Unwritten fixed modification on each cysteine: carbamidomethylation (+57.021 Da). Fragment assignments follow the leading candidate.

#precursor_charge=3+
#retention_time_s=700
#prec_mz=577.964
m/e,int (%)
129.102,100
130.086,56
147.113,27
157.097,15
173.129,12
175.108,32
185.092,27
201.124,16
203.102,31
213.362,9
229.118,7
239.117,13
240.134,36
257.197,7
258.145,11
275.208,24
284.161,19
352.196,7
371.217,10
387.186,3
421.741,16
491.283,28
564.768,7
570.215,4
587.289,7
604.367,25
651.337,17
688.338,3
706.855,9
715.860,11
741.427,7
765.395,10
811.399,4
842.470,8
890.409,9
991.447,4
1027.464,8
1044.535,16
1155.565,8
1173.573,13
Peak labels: 147.113: y(1); 275.208: y(2); 491.283: y(4); 604.367: y(5); 741.427: y(6); 371.217: y(6)++; 842.470: y(7); 421.741: y(7)++; 1044.535: y(9); 1173.573: y(10); 587.289: y(10)++; 651.337: y(11)++; 715.860: y(12)++; 765.395: y(13)++; 203.102: b(2); 890.409: b(8); 991.447: b(9); 564.768: b(10)++; 129.102: y(1)-H2O; 130.086: y(1)-NH3; 257.197: y(2)-H2O; 1155.565: y(10)-H2O; 706.855: y(12)-H2O++; 185.092: b(2)-H2O; 284.161: b(3)-H2O; 175.108: a(2); 173.129: int. TV-CO; 201.124: int. TV; 229.118: int. VE; 240.134: int. EK-H2O; 258.145: int. EK; 352.196: int. THI; 387.186: int. EKE
Best match: TTVEKESDTHISEKK (99%)
Modified residues: none | Chemical formula: C72H122N20O29 | Theoretical neutral mass: 1730.8687 Da | Explained intensity: 92% | Bonds covered: 11 of 14 | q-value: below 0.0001 | Source protein: 5'-AMP-activated protein kinase subunit beta-1 (DPMN_093875, A0A9D4L4X5) | Measured neutral mass: 1730.870 Da | Order not fixed by the main ion series: S7-D8, S12-E13

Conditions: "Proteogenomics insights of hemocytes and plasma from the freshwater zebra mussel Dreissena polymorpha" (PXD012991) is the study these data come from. Sample origin: Dreissena polymorpha. Proteins run briefly into SDS-PAGE, excised as a single band, trypsin digested; peptides analysed by LC-MS/MS on a Q Exactive HF. Peptides were generated by digestion with trypsin.